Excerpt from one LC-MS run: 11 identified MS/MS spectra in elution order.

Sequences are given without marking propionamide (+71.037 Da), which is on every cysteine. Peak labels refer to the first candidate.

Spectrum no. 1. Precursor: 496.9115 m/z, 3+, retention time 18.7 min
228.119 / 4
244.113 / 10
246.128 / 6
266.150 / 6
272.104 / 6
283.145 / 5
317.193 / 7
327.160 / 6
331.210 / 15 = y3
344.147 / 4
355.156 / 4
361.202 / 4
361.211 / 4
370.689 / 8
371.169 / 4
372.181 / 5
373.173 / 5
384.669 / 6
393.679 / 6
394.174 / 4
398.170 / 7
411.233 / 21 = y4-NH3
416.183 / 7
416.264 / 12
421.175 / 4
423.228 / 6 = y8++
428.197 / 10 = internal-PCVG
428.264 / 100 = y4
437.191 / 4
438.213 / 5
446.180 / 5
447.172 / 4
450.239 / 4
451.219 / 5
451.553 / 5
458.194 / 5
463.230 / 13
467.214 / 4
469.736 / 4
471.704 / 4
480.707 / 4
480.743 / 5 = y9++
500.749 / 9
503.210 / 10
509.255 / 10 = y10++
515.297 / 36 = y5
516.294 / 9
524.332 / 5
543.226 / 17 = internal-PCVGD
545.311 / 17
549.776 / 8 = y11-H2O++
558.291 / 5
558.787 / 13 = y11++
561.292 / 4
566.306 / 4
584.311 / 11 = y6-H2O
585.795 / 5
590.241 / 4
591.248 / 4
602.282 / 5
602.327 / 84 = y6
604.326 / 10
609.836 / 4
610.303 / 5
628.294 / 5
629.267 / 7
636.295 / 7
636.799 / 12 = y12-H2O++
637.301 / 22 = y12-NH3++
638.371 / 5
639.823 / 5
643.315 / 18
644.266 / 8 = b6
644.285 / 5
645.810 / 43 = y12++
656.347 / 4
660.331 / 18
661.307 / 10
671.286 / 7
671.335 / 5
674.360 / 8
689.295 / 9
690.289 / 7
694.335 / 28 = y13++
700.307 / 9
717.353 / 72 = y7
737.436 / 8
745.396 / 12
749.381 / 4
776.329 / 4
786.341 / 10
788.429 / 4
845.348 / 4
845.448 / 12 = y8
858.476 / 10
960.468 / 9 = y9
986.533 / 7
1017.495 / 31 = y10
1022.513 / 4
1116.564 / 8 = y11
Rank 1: TPCVGDKDSSPGVR
Match probability: 99%
Modified residues: only the fixed ones
Precursor error: +5.9 ppm
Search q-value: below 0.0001
Neutral mass: 1487.713 Da

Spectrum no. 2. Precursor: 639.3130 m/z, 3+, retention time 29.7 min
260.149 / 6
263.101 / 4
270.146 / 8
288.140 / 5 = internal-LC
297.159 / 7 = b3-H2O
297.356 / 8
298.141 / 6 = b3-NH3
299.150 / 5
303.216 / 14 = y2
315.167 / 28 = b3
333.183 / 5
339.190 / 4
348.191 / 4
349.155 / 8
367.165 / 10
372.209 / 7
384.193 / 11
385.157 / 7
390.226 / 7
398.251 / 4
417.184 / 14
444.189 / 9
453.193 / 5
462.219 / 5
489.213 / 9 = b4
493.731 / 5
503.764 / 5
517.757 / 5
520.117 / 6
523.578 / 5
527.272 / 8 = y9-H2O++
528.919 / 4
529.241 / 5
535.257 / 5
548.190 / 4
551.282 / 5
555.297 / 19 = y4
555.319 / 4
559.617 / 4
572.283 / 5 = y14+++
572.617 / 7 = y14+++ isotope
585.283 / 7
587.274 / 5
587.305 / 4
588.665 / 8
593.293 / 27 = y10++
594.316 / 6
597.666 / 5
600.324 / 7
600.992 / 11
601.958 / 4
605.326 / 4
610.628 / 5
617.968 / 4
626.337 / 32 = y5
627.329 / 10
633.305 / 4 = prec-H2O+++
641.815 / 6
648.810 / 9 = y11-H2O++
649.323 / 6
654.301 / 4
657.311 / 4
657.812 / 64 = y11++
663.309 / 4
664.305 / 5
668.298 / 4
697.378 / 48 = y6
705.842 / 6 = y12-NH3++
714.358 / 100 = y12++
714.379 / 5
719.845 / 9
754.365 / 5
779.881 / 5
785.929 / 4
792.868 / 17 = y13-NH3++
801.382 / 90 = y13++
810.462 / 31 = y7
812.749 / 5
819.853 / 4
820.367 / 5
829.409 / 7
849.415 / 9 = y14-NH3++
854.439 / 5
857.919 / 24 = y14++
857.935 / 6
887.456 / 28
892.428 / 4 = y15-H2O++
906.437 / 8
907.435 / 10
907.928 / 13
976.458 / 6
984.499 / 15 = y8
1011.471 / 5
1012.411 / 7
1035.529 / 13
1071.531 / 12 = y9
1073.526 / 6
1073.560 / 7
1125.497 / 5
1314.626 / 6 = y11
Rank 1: NSLCIENSCIAAHDKR
Match probability: 99%
Modified residues: only the fixed ones
Precursor error: +6.9 ppm
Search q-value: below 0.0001
Neutral mass: 1914.917 Da

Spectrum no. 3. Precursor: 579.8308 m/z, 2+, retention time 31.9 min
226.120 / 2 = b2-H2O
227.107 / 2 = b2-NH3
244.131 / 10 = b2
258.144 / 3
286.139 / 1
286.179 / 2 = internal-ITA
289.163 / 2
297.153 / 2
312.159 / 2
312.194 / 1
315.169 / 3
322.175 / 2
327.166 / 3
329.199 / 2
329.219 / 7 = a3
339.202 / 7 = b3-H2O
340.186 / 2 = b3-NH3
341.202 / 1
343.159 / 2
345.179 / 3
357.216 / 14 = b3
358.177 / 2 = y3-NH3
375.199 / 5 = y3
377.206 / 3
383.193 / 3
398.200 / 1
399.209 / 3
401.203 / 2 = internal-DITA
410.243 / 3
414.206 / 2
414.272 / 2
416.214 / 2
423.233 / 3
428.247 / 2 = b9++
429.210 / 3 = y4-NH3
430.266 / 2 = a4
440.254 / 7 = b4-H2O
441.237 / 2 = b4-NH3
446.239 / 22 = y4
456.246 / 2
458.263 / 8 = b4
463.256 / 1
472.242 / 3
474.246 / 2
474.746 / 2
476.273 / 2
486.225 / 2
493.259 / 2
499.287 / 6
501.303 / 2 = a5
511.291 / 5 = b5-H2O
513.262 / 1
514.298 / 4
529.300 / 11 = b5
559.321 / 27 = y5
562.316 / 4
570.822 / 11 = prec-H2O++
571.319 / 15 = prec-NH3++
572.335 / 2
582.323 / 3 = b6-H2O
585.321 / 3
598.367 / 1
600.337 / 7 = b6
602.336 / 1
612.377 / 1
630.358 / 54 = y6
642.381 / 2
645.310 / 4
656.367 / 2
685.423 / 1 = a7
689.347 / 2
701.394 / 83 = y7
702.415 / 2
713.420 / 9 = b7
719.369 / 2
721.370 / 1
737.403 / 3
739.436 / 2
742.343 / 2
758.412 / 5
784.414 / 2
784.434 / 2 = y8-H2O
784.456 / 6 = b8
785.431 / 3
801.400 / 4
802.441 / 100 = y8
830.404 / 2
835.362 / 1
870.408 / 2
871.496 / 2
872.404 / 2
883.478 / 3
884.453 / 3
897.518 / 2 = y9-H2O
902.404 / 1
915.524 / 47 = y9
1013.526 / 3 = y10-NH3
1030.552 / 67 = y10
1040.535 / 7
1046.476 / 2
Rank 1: KDITAALAAER
Match probability: 99%
Modified residues: none
Precursor error: +5.7 ppm
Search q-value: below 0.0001
Neutral mass: 1157.647 Da

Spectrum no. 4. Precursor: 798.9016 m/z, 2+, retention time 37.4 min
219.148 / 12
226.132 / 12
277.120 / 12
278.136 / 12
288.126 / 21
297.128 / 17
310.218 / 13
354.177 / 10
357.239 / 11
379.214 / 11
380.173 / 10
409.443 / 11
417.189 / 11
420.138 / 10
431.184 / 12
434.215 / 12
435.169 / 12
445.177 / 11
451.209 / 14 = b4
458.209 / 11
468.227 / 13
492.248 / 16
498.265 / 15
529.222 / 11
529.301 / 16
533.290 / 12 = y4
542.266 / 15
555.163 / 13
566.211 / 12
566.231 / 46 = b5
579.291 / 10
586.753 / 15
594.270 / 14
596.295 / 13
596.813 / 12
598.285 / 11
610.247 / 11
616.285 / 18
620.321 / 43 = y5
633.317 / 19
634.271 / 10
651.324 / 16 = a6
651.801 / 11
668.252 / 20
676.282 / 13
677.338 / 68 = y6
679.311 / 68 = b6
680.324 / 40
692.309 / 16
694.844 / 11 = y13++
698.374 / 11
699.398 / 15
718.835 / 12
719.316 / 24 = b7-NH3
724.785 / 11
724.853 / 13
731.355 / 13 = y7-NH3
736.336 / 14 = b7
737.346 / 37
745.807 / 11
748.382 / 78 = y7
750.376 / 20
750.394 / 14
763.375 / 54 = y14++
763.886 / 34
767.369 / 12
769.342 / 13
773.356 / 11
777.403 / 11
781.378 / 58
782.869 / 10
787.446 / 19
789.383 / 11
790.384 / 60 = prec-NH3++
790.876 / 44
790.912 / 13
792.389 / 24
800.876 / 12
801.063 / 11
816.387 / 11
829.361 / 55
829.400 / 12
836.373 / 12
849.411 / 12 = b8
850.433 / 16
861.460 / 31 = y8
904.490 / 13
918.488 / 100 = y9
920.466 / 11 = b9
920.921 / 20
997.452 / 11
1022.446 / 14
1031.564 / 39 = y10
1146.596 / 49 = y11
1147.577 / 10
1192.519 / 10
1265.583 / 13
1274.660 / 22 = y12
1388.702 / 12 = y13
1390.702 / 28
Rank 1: AHNQDLGLAGSCLAR
Match probability: 99%
Modified residues: only the fixed ones
Precursor error: +3.0 ppm
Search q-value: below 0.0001
Neutral mass: 1595.789 Da

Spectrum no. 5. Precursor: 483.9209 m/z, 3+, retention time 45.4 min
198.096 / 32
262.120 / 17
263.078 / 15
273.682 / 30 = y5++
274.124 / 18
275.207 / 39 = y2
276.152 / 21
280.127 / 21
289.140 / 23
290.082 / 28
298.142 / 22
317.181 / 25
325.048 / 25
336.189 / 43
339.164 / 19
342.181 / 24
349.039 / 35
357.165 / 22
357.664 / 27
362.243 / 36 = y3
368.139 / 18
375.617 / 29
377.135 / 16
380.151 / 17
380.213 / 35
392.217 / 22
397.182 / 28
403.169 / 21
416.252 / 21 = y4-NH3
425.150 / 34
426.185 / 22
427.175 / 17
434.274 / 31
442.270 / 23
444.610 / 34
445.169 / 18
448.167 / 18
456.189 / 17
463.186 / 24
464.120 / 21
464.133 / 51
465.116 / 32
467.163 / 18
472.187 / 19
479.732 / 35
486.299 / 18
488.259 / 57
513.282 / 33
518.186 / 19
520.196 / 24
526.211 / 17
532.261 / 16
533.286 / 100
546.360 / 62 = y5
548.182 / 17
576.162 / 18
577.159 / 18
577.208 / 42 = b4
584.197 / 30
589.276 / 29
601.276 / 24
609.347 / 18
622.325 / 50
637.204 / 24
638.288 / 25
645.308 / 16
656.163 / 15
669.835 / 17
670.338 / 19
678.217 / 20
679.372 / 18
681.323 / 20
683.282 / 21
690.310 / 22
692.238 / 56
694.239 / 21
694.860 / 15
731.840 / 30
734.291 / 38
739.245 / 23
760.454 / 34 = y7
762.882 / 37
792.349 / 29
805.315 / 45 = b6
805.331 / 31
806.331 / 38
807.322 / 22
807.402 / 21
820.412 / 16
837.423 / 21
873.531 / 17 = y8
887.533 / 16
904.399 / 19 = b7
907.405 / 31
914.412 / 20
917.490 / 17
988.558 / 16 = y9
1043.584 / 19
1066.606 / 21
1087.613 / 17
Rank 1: ICCDLDVLASKK
Match probability: 90%
Modified residues: only the fixed ones
Precursor error: +2.9 ppm
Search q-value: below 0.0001
Neutral mass: 1448.741 Da

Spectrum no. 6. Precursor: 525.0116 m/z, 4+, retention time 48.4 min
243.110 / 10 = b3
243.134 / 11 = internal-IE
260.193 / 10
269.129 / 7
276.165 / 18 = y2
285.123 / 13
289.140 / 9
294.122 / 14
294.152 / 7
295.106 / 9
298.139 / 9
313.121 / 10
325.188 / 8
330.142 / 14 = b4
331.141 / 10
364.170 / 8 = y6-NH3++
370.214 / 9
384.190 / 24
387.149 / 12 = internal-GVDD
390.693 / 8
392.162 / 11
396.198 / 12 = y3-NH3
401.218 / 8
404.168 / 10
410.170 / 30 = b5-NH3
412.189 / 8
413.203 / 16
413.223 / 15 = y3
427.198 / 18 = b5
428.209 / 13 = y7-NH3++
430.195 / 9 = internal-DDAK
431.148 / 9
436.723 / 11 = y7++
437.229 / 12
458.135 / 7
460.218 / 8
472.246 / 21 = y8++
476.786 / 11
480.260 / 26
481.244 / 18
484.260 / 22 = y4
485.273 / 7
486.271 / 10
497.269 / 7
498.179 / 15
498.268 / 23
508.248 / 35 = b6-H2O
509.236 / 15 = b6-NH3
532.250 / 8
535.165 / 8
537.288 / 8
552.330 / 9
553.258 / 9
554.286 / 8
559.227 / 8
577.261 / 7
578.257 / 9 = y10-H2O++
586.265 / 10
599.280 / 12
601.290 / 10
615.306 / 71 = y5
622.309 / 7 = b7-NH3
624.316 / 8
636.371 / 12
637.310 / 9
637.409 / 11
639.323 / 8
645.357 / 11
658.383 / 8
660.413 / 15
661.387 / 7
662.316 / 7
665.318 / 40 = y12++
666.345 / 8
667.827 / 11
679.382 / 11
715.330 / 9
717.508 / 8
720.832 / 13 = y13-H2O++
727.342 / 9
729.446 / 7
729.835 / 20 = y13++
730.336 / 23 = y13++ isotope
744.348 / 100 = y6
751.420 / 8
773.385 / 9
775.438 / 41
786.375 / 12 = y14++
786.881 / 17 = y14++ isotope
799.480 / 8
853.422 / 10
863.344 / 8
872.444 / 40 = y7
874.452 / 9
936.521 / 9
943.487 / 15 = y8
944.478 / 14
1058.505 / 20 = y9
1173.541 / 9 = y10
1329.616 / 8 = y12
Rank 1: QGGSPVIEGVDDAKEMAHTR
Match probability: 99%
Modified residues: none
Precursor error: +10.3 ppm
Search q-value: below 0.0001
Neutral mass: 2096.017 Da

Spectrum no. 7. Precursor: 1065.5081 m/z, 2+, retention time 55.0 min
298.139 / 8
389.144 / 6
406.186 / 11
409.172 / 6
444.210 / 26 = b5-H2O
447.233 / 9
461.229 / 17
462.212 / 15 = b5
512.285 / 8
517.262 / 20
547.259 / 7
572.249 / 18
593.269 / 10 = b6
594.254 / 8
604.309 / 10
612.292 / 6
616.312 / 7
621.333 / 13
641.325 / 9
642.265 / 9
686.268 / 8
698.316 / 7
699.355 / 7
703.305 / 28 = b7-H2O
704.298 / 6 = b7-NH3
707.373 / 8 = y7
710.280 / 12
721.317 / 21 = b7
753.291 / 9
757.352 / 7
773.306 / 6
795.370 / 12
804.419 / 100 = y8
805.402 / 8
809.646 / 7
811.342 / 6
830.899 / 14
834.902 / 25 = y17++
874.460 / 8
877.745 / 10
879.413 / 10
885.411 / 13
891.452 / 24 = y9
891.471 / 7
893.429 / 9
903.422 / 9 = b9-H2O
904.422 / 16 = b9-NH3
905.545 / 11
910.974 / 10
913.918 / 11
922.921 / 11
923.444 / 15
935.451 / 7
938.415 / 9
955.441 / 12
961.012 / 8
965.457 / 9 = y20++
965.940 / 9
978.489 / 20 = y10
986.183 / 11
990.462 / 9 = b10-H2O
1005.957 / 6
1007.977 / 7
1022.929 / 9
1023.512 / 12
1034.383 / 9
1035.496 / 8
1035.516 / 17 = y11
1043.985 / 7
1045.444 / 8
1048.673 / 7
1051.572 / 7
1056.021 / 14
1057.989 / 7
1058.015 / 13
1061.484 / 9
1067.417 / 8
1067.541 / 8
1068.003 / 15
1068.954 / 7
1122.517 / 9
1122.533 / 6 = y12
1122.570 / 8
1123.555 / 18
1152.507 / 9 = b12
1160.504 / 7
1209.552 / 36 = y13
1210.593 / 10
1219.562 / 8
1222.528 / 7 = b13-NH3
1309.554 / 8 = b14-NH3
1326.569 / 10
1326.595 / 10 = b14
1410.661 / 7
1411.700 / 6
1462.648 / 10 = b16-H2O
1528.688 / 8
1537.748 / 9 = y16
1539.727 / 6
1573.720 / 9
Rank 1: SLSSSMQSLSSGSSPGSLTSSR
Match probability: 99%
Modified residues: none
Precursor error: +5.2 ppm
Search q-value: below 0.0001
Neutral mass: 2129.002 Da

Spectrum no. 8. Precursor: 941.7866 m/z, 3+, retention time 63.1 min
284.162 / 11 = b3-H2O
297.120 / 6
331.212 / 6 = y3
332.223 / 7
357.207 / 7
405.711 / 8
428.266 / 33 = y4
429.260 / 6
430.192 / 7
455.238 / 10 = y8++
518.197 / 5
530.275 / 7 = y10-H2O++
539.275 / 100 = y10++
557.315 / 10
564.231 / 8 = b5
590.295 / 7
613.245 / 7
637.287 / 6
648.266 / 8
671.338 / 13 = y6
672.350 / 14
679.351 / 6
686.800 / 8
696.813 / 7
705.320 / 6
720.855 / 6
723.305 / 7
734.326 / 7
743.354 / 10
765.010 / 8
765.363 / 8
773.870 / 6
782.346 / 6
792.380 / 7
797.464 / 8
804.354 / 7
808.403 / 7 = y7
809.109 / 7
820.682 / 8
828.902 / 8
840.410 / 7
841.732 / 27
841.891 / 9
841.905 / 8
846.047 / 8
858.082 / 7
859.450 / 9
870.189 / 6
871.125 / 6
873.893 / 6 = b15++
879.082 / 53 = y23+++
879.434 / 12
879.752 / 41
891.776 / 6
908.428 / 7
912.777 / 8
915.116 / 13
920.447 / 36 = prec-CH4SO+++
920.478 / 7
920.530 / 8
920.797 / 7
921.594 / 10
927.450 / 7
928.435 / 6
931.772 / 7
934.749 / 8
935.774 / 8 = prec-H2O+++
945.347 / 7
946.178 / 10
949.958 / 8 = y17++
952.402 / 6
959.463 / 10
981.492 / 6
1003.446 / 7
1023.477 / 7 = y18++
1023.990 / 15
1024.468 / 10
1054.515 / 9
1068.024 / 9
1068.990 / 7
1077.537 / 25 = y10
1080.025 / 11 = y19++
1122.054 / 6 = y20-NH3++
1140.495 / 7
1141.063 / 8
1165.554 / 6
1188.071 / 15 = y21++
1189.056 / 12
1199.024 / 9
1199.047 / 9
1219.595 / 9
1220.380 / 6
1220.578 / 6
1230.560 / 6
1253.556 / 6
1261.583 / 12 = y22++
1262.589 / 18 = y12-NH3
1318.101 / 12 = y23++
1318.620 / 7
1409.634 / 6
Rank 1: STLM(ox)DTLFNTKFESDPATHNEPGVR
Match probability: 99%
Modified residues: oxidation on M4
Precursor error: +7.0 ppm
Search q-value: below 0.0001
Neutral mass: 2822.338 Da

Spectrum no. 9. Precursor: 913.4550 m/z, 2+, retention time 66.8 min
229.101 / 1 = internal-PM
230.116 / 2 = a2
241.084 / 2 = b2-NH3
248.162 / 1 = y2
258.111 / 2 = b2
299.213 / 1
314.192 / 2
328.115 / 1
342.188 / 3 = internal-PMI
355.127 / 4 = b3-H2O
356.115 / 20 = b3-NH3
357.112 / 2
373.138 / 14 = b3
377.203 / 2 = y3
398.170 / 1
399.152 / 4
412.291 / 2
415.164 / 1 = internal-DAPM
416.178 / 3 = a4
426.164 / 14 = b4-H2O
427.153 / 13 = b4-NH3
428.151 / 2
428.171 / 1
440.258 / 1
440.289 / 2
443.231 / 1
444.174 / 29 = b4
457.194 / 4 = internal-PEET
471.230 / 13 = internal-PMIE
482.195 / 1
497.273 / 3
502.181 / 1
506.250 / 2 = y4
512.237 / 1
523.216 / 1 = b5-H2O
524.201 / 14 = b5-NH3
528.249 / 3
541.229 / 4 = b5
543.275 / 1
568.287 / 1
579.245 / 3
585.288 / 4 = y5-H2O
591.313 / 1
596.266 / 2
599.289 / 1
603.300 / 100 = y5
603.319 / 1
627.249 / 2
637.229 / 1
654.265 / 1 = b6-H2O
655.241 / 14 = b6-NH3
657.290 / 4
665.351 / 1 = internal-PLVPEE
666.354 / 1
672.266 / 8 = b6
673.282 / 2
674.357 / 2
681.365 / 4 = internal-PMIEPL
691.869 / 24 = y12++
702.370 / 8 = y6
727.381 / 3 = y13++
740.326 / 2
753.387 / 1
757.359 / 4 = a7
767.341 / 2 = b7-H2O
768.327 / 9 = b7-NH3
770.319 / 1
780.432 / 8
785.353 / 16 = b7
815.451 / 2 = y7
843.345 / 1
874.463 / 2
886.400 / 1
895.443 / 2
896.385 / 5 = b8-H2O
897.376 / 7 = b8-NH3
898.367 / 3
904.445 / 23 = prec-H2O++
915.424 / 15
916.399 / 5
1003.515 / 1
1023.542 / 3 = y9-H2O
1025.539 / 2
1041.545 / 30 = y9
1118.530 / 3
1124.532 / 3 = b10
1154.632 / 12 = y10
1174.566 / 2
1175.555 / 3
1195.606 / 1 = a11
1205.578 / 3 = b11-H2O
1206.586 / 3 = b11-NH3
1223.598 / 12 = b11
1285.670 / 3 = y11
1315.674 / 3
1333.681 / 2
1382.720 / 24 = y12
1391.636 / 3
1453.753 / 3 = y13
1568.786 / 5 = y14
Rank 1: QEDAPMIEPLVPEETK
Match probability: 99%
Modified residues: none
Precursor error: +7.6 ppm
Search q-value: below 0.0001
Neutral mass: 1824.895 Da

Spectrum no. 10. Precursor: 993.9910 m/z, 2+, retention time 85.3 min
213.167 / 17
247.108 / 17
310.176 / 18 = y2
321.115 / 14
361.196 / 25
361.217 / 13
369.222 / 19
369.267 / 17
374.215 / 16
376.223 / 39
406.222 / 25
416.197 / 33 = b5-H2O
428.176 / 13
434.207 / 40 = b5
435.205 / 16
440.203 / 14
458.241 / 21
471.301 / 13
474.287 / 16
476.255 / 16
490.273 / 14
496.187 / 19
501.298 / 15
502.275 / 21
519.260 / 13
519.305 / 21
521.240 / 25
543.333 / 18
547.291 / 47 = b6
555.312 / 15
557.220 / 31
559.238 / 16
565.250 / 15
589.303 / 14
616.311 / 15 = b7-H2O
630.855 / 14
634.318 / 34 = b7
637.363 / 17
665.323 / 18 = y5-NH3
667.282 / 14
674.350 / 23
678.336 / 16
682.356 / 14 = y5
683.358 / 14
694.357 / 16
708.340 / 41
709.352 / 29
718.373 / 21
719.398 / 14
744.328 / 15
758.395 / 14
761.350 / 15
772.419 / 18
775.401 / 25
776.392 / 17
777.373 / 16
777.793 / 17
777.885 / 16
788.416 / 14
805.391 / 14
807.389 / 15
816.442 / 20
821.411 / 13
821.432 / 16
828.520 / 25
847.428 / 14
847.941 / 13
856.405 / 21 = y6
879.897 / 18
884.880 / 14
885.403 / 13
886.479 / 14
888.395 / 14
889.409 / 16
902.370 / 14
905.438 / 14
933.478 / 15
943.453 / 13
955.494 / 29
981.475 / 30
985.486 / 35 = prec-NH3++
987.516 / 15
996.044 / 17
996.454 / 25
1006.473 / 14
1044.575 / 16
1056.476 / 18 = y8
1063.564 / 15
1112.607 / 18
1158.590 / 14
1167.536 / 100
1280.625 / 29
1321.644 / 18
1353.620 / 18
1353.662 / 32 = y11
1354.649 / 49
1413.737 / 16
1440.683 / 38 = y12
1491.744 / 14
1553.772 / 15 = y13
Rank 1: AASGFISPLSAECMLQYK
Match probability: 90%
Modified residues: only the fixed ones
Precursor error: +4.2 ppm
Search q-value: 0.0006
Neutral mass: 1985.967 Da
Probably co-isolated: VLYSNMLGEENTYLWR (2+), giving 361.196 (y2); 376.223 (b3); 708.340 (b6); 981.475 (y7); 1167.536 (y9); 1280.625 (y10)

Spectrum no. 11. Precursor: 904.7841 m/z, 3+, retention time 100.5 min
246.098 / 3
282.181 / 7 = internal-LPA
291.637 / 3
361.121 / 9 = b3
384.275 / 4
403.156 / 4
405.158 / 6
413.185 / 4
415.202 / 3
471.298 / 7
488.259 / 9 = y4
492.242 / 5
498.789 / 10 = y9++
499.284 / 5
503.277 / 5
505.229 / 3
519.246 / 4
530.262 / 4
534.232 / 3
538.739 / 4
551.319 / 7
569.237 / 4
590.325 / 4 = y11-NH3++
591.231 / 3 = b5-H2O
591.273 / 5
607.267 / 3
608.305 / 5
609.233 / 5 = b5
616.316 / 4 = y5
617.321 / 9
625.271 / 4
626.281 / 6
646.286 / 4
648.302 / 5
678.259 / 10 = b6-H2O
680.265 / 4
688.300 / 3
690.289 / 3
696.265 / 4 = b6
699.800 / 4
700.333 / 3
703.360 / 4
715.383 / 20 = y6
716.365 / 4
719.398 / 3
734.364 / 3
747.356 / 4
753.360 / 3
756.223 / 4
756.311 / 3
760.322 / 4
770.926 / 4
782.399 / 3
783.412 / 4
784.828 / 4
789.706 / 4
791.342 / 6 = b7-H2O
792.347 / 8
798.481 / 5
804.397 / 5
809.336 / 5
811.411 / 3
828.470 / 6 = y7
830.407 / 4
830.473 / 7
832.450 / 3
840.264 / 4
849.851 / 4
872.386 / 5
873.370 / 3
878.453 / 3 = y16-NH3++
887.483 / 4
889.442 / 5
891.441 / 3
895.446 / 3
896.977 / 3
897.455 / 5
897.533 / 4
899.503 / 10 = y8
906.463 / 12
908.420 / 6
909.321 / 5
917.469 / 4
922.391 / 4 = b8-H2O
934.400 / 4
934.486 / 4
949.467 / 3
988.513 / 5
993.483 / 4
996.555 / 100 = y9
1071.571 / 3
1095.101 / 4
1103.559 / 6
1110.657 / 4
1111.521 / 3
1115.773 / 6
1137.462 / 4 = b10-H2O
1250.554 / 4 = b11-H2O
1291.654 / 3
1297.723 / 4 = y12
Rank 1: DACFTSLMNTLM(ox)TSLPALVQQQGR
Match probability: 90%
Modified residues: oxidation on M12
Precursor error: +8.2 ppm
Neutral mass: 2711.330 Da

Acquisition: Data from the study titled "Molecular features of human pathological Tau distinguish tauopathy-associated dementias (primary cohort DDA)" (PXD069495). Organism(s): Homo sapiens. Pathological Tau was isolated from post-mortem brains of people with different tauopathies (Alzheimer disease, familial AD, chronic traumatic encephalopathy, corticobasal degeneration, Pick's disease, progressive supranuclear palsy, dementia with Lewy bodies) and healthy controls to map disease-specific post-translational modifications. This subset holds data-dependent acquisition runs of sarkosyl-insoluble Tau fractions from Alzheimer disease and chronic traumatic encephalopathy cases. Experimental condition: material: cerebral cortex; clinical group: Alzheimer disease; extract: sarkosyl-insoluble fraction. Proteins were cut into peptides with trypsin. Instrument of acquisition: timsTOF Pro.